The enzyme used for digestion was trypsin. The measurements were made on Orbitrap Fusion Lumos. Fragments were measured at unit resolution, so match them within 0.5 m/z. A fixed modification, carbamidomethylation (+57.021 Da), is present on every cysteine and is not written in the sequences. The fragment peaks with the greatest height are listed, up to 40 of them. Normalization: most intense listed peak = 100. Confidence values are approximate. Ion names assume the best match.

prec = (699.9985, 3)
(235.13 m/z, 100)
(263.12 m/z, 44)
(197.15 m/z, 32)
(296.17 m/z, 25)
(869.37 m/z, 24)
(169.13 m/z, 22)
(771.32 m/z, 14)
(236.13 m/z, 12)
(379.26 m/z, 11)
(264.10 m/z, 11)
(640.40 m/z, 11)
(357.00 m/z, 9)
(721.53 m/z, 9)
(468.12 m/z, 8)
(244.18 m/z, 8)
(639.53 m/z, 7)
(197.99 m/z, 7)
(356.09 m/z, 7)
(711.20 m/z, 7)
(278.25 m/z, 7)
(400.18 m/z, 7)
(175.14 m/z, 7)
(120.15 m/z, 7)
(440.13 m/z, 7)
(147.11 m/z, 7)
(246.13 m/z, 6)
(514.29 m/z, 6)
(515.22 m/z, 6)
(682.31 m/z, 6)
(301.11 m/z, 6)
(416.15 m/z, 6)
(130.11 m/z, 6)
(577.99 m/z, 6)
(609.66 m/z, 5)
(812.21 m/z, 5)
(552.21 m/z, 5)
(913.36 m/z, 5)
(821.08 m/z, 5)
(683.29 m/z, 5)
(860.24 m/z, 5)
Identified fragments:
147.11 → y1
278.25 → y2
379.26 → y3
913.36 → y7
721.53 → y11++
771.32 → y12++
869.37 → y14++
263.12 → b2
130.11 → y1-NH3
235.13 → a2
120.15 → Imm-F
What it could be:
- DFVPVVYHDLTCCLTMK 0.99
PTMs: only the fixed ones
Molecular formula: C93H144N22O27S3
Error: +0.2 ppm
Explained intensity: 47%
Backbone bonds with an ion: 8 of 16
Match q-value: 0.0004
Precursor neutral mass: 2096.974 Da
Stretches of unproven order: D1-F2, P4-V5, Y7-L10, T11-L14